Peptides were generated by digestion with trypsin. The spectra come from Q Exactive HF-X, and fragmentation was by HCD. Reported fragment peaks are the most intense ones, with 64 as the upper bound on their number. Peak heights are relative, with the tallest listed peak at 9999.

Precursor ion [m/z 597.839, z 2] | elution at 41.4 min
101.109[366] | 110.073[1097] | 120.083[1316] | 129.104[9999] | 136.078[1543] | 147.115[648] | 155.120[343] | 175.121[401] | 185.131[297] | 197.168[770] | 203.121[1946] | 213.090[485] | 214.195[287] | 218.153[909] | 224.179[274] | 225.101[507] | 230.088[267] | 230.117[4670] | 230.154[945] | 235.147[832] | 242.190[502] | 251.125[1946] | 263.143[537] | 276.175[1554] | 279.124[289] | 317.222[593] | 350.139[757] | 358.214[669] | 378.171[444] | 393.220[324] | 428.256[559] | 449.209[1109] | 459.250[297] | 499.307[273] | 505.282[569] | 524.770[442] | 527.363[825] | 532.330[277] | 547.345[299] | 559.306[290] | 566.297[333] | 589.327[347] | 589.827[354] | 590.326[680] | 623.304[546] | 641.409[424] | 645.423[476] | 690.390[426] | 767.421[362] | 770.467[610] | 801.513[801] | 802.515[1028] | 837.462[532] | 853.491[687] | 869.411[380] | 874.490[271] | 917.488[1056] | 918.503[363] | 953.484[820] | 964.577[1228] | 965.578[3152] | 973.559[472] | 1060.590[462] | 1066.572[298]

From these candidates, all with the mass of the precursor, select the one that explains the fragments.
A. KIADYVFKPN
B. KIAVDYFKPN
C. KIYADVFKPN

A
Count of matched b and y ions: 10 for A, 8 for B and 8 for C.

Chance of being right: 99%
Fragment annotation:
a(1)	101.109
Imm-F	120.083
Imm-Y	136.078
y(2)-17	213.090
a(2)	214.195
b(2)-18	224.179
y(2)	230.117
b(2)	242.190
internal ADY	350.139
y(3)	358.214
internal DYV	378.171
b(4)	428.256
internal ADYV	449.209
y(4)	505.282
prec-17(2+)	589.327
prec-17(2+) iso1	589.827
b(6)	690.390
y(6)	767.421
b(7)	837.462
y(8)	953.484
y(9)	1066.572